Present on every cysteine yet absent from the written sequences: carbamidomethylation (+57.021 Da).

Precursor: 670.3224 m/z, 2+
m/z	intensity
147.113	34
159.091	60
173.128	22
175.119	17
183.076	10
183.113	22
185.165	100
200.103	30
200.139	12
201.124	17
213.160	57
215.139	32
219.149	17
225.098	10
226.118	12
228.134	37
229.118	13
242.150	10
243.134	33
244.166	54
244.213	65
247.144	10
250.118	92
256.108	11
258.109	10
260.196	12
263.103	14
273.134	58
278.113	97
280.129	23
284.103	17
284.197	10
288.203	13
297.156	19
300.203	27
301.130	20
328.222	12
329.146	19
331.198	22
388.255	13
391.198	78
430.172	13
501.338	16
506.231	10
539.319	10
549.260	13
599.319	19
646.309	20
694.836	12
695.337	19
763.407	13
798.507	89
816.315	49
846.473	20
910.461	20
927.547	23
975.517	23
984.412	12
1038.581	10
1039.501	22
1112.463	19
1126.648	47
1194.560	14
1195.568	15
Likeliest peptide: NWEFAM(+15.99)TLSPK
Match confidence: 99%
Molecular formula: C61H90N14O18S | Monoisotopic mass: 1338.6278 Da | Precursor error: +1.8 ppm | Bonds covered: 6 of 10 | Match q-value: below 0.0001 | Taxon: Entamoeba histolytica | Order not fixed by the main ion series: N1-W2, A5-L8
Assigned peaks:
mz,ion
147.113,y1
159.091,immonium W
244.166,y2
273.134,a2
284.103,b2-NH3
301.130,b2
331.198,y3
430.172,b3
763.407,y7
846.473,y8-CH4SO
910.461,y8
975.517,y9-CH4SO

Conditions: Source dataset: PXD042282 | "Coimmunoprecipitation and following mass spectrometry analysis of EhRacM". Organism: Entamoeba histolytica HM-1:IMSS. Experimental condition: strain: HM-1:IMSS; material: trophozoites; genotype: HA-EhRacM overexpression; treatment: DSP crosslinking; medium: BIS medium; extract: anti-HA co-immunoprecipitation eluate. enzyme=trypsin. Acquisition instrument: Orbitrap Fusion Lumos.